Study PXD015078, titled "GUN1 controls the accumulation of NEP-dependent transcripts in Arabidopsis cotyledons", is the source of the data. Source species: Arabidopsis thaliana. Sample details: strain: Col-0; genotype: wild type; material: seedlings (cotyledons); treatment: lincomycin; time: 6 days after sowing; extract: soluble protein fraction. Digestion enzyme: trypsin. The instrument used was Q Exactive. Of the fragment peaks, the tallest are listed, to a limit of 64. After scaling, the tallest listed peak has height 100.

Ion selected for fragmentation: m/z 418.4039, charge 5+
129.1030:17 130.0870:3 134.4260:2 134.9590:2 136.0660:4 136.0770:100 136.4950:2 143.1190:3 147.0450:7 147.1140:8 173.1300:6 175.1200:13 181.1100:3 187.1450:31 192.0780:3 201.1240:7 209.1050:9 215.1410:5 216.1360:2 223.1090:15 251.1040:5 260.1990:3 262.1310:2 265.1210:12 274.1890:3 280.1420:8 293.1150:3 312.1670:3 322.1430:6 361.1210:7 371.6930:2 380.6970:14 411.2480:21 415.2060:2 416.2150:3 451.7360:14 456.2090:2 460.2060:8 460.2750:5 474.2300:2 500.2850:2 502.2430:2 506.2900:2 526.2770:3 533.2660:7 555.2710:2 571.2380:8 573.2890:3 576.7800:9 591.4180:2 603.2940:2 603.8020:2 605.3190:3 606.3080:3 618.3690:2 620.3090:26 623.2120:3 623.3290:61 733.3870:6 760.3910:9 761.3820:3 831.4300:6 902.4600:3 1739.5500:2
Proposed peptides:
* YESKEDLASYAAHPDHVR (99%)
PTMs: none | Theoretical neutral mass: 2086.9708 Da | Precursor mass error: +5.9 ppm | Bonds covered: 11 of 17 | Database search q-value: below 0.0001 | Neutral mass: 2086.983 Da | Residues whose order the peaks leave open: Y1-E2, S3-A8
Ion assignments: y1 +R = 175.1200 | y2 +V = 274.1890 | y3 +H = 411.2480 | y4 +D = 526.2770 | y5 +P = 623.3290 | y5 2+ = 312.1670 | y6 +H = 760.3910 | y6 2+ = 380.6970 | y7 +A = 831.4300 | y7 2+ = 416.2150 | y8 +A = 902.4600 | y8 2+ = 451.7360 | y9 2+ +Y = 533.2660 | y10 2+ +S = 576.7800 | b2 +YE = 293.1150 | y5-H2O = 605.3190 | y5-NH3 = 606.3080 | y6-H2O 2+ = 371.6930 | y11-H2O 2+ = 603.2940 | b8-NH3 2+ = 460.2060 | a2 = 265.1210 | int(AH-CO) = 181.1100 | int(AH) = 209.1050 | int(SK) = 216.1360 | int(SY-CO) = 223.1090 | int(SY) = 251.1040 | int(AAH) = 280.1420 | int(ASY) = 322.1430 | Imm-Y = 136.0770